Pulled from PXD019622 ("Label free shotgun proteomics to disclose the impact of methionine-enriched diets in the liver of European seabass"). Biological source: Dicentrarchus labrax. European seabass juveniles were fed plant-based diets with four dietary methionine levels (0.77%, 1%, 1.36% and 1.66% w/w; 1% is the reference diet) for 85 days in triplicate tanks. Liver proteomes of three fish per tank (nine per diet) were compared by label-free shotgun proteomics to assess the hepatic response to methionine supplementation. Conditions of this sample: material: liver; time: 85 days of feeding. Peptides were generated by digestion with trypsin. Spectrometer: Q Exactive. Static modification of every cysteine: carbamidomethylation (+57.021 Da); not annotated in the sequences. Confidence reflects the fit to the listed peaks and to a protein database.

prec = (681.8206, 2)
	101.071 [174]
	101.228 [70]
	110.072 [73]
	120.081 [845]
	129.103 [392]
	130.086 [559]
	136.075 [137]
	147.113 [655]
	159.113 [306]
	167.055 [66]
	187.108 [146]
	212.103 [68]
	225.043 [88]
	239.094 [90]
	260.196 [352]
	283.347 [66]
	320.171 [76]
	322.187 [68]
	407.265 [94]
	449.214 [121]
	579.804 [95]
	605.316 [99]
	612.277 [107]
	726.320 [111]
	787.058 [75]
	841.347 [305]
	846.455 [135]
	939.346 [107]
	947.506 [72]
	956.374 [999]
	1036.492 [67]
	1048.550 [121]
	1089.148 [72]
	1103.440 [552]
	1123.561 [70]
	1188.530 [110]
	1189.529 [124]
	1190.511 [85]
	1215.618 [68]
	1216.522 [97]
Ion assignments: 120.081 (imm. F), 129.103 (y1-H2O), 130.086 (y1-NH3), 136.075 (imm. Y), 147.113 (y1), 260.196 (y2), 320.171 (b2), 407.265 (y3), 449.214 (b3), 612.277 (b4), 726.320 (b5), 841.347 (b6), 939.346 (b7-NH3), 956.374 (b7), 1103.440 (b8), 1188.530 (a9), 1189.529 (a9 isotope), 1216.522 (b9)
Proposed peptide: RYEYNDDFIK
Probability correct: 99%
Modified residues: none
Molecular formula: C62H87N15O20
Error: +1.1 ppm
Explained intensity: 73%
Bond coverage: 8 of 9
Species: Dicentrarchus labrax
Precursor neutral mass: 1361.627 Da
Residues whose order the peaks leave open: R1-Y2